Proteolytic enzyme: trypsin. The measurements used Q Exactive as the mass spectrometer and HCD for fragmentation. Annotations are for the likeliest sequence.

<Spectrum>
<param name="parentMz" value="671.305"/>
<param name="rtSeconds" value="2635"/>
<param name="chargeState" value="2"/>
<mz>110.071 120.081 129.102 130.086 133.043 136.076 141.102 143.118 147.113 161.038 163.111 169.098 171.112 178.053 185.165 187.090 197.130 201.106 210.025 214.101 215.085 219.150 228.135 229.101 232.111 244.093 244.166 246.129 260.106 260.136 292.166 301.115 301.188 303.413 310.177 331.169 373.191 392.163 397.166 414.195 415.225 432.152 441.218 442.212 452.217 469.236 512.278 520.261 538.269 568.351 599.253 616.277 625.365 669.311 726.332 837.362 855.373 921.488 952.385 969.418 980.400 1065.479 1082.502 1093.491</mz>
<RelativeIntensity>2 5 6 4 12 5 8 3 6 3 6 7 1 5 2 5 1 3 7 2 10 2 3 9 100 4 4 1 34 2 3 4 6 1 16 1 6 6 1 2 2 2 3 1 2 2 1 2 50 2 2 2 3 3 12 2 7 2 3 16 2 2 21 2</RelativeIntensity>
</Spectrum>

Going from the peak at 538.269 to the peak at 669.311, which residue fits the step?
Delta = 131.042; match: methionine (M) (residue mass 131.040).

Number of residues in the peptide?
Residue count: 11.

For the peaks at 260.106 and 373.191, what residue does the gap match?
Observed 113.085, residue mass 113.084, matched to leucine or isoleucine (L/I).

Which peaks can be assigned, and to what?
y1 +K 147.113, y2 +Y 310.177, y3 +M 441.218, y4 +P 538.269, y5 +M 669.311, y6 +G 726.332, y7 +E 855.373, y8 +N 969.418, y9 +L 1082.502, b2 +C[Carbamidomethyl]V 260.106, b3 +L 373.191, b5 +NE 616.277, y1-H2O 129.102, y1-NH3 130.086, y2-H2O 292.166, y4-H2O 520.261, y7-H2O 837.362, y8-NH3 952.385, y9-NH3 1065.479, b5-NH3 599.253, a1 133.043, a2 232.111, internal MP-CO 201.106, internal LN 228.135, internal MP 229.101, internal NE 244.093, internal NEG 301.115, internal PMY 392.163, internal LNEG 414.195, internal NEGM 432.152, immonium Y 136.076

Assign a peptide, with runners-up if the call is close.
C[Carbamidomethyl]VLNEGMPMYK
P(correct): 99%
Not ruled out: nothing close